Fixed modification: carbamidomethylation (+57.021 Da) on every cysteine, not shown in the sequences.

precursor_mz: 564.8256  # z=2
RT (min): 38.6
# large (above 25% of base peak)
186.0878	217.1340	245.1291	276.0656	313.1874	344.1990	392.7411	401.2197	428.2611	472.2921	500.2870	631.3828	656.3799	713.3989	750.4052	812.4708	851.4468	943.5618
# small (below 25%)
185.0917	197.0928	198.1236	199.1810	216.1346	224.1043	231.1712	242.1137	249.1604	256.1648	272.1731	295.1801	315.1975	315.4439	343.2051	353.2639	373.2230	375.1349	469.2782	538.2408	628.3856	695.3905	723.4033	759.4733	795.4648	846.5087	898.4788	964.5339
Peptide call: GQPSKPFVGVL (prob. 0.99)
Modified residues: none
Elemental formula: C53H85N13O14
Calculated monoisotopic mass: 1127.6339 Da
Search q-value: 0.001
Measured neutral mass: 1127.637 Da
Specificity: one end was not made by the enzyme
Residues whose order the peaks leave open: G1-Q2, P6-G9, V10-L11
Fragment assignments: 186.0878 = b2, 231.1712 = y2, 256.1648 = internal-VGV, 313.1874 = internal-PSK, 344.1990 = internal-PFV, 373.2230 = internal-KPF, 401.2197 = internal-PFVG, 472.2921 = internal-KPFV, 500.2870 = internal-PFVGV, 631.3828 = y6, 656.3799 = internal-PSKPFV, 759.4733 = y7, 846.5087 = y8, 898.4788 = b9, 943.5618 = y9

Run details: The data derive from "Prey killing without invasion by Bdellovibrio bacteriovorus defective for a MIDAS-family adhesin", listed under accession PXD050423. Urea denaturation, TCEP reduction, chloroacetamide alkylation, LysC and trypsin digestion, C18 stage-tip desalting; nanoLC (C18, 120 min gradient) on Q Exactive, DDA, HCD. Digestion: trypsin. Instrument: Q Exactive, HCD.